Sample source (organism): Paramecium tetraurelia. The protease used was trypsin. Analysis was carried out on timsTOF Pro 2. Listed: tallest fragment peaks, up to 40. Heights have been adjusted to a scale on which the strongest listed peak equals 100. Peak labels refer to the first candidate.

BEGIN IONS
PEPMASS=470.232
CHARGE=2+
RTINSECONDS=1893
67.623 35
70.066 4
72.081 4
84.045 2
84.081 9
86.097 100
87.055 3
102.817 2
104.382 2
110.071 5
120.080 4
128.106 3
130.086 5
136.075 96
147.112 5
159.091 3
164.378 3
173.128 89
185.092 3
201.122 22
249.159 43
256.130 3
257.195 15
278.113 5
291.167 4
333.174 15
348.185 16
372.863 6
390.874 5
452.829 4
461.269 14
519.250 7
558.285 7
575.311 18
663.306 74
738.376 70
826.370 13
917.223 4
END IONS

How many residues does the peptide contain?
Its length is 8 residues.

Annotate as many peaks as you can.
147.112 → y1 +K
333.174 → y3 +GE
519.250 → y4 +W
663.306 → y6 +SG
826.370 → y7 +Y
130.086 → y1-NH3
249.159 → a2
84.045 → imm(E-H2O)
84.081 → imm(K-NH3)
86.097 → imm(L/I)
136.075 → imm(Y)
159.091 → imm(W)

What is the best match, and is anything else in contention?
LYSGWGEK, 95%

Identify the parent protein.
Ribosomal protein L37 (GSPATT00038136001, A0CFX7), residues 46 to 53 (other genes whose proteins hold it: 1).